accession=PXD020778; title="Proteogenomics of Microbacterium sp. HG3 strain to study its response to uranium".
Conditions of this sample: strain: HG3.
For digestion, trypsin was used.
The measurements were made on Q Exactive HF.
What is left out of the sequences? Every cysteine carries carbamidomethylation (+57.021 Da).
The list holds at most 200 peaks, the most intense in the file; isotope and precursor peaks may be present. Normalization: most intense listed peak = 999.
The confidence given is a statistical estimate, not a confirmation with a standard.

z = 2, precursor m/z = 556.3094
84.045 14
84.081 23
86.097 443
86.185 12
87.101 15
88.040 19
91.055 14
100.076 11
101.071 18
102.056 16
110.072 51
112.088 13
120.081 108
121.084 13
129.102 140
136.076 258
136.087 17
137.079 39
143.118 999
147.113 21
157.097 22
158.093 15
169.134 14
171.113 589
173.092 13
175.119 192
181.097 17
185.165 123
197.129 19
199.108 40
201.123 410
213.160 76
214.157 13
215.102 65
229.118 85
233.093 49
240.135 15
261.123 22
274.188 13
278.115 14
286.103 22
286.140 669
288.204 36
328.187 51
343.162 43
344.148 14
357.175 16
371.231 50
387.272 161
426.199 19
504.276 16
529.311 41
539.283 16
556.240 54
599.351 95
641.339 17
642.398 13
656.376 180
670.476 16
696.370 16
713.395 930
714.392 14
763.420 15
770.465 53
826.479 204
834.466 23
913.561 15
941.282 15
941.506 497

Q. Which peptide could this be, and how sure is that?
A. AVDIGGPDVLR
Estimated confidence: 99%

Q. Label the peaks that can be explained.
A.
| m/z | ion |
|---|---|
| 86.097 | imm L/I |
| 87.101 | imm L/I isotope |
| 88.040 | imm D |
| 112.088 | imm R-NH3 |
| 143.118 | a2 |
| 158.093 | y1-NH3 |
| 171.113 | b2 |
| 175.119 | y1 |
| 185.165 | internal VL-CO |
| 201.123 | internal DI-CO |
| 213.160 | internal VL |
| 215.102 | internal VD |
| 229.118 | internal DI |
| 286.140 | b3 |
| 288.204 | y2 |
| 328.187 | internal VDI |
| 343.162 | internal DIGG |
| 387.272 | y3 |
| 599.351 | y5 |
| 656.376 | y6 |
| 696.370 | y7-NH3 |
| 713.395 | y7 |
| 714.392 | y7 isotope |
| 826.479 | y8 |
| 941.506 | y9 |

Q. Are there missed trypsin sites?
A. No, none.

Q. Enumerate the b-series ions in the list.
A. b2 and b3.

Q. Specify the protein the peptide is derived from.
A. NAD(P)-dependent oxidoreductase (MTE01_12750, A0A4Y3QMF8, Microbacterium testaceum), residues 237 to 247 (not unique: other genes encoding it, 6).